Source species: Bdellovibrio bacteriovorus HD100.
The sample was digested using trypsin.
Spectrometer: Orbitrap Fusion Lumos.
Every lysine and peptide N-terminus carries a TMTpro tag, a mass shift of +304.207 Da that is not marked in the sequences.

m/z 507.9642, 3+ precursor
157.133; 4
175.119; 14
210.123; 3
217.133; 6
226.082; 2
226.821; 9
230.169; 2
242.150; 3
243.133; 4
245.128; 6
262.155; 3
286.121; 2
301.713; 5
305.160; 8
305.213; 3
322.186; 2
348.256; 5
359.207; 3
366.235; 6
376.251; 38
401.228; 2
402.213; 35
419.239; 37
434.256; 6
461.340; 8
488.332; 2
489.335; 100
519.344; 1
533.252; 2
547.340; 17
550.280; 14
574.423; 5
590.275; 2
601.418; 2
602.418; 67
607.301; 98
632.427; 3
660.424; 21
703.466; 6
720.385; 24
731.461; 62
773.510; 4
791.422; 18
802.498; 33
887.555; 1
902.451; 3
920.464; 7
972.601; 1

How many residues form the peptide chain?
Its length is 11 residues.

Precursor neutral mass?
1520.871 Da, found by subtracting 1.00728 from the m/z and multiplying the difference by 3.

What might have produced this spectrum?
#1 ALLEALGMPFR	99%

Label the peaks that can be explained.
b2+ = 489.335, y5+ = 607.301, b3+ = 602.418, b4+ = 731.461, b1+ = 376.251, y3+ = 419.239, y3-NH3+ = 402.213, b5+ = 802.498, y6+ = 720.385, y7+ = 791.422, y1+ = 175.119, y4+ = 550.280, a2+ = 461.340, y2-NH3+ = 305.160, y8+ = 920.464, internal-PF-CO = 217.133, a4+ = 703.466, internal-PF = 245.128, a3+ = 574.423, a1+ = 348.256, internal-LE = 243.133, cleaved tag = 305.213, y8-H2O+ = 902.451, internal-ALG = 242.150, y3++ = 210.123, y2+ = 322.186, y4-NH3+ = 533.252, y5-NH3+ = 590.275, internal-GMP = 286.121, y3-H2O+ = 401.228, b7+ = 972.601